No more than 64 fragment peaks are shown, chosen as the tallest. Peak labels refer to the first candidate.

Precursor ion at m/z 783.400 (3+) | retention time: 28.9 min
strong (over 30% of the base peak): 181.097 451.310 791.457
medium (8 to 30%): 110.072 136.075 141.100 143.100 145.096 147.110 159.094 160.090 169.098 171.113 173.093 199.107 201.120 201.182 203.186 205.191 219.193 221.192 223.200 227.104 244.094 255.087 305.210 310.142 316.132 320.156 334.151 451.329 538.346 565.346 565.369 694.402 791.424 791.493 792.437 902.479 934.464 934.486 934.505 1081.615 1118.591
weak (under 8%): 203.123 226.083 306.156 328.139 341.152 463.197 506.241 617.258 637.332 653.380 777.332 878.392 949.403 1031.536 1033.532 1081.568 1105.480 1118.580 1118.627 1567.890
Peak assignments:
y1: 451.31
y2: 565.37
y3: 694.40
y4: 791.46
y7: 1118.59
b2: 173.09
b3: 320.16
b4: 506.24
b8: 949.40
y5-18: 902.48
y12-18^2+: 791.42
a2: 145.10
internal-FWE: 463.20
imm(W): 159.09
intact tag: 305.21
Top candidate: TAFWENEAPALPTEPENK[iTRAQ8plex] (confidence 99%)
Matched intensity: 34%; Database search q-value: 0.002; From protein: HMA domain-containing protein (Ahy_B02g059710, A0A445AH09); Position in protein: 65-82; Order not fixed by the main ion series: T1-A2, E5-A8, P9-L11, P12-E14

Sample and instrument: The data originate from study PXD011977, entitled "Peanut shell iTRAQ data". The specimen is from Arachis hypogaea. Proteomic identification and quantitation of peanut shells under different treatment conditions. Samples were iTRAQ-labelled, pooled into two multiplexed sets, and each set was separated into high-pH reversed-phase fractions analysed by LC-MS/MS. Sample conditions: run type: fraction series; material: shell; extract: high-pH reversed-phase peptide fraction; itraq channels: mixed treatment conditions. Peptides were generated by digestion with trypsin. Acquisition was done on TripleTOF 5600.